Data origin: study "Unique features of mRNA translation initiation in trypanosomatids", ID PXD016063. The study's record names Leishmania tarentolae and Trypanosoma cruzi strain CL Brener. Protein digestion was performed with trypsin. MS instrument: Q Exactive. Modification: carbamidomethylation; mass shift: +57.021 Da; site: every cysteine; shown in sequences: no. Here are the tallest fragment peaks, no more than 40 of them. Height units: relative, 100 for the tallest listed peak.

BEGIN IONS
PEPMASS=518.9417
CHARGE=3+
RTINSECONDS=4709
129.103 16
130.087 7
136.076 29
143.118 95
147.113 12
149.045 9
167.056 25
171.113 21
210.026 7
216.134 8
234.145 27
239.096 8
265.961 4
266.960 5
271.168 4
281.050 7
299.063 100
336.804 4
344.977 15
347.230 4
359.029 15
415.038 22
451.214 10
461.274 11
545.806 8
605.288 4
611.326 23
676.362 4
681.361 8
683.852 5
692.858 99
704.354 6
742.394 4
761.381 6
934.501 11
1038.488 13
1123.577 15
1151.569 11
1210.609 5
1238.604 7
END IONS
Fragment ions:
  147.11 y1 +K
  234.15 y2 +S
  347.23 y3 +L
  461.27 y5 +GG
  681.36 y7 +GY
  934.50 y10 +PGV
  545.81 y11^2+ +R
  611.33 y12^2+ +M
  692.86 y13^2+ +Y
  742.39 y14^2+ +V
  171.11 b2 +AV
  1151.57 b11
  129.10 y1-18
  130.09 y1-17
  216.13 y2-18
  683.85 y13-18^2+
  143.12 a2
  1123.58 a11
  451.21 internal YMR
  136.08 imm(Y)
Plausible peptides: {"AVYMRPGVGYGGLSK": "99%"}
Modifications: none
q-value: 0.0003
Order taken from the database: P6-V8, G9-Y10